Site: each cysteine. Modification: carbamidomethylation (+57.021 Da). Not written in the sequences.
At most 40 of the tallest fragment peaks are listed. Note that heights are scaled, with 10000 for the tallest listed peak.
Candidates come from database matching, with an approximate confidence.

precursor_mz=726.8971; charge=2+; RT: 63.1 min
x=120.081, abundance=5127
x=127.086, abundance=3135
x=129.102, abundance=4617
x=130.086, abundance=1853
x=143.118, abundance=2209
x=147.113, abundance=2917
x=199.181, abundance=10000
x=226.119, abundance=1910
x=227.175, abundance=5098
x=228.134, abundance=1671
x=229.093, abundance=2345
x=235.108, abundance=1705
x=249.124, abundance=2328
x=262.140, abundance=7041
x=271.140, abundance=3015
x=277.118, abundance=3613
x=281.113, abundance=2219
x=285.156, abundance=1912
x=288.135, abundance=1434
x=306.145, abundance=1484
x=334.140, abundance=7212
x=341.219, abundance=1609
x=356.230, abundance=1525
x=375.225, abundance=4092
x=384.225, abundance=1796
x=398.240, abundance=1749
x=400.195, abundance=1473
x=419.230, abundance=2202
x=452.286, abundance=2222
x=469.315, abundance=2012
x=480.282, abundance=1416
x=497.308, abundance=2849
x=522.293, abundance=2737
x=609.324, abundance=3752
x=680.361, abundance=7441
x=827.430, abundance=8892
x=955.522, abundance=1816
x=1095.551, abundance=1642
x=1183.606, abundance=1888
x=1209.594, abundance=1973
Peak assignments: 120.081: immonium F, 129.102: a1, 130.086: y1-NH3, 147.113: y1, 228.134: int(LN), 229.093: int(NN), 235.108: int(SF), 262.140: y2, 288.135: int(FAS-H2O), 306.145: int(FAS), 356.230: a3, 375.225: y3, 384.225: b3, 419.230: int(ASFI), 522.293: y4, 609.324: y5, 680.361: y6, 827.430: y7, 955.522: y8, 1183.606: y10
First choice: (+43.01)-LLNNKFASFIDK [very high]
Modifications: carbamylation on the N-terminus
Elemental formula: C67H105N17O19
Error: +1.6 ppm
Source protein: Keratin, type II cytoskeletal 4 (KRT4, P19013)
Location: 143-154
Observed mass: 1451.780 Da

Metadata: Sample from Homo sapiens. Conditions of this sample: clinical group: histologically normal; time: adult; material: esophagus; extract: basic reversed-phase peptide fractionation; method: basic reversed-phase fractionation, LTQ Orbitrap Elite; fraction: 01. Digestion protease: trypsin. Fragmentation mode: HCD.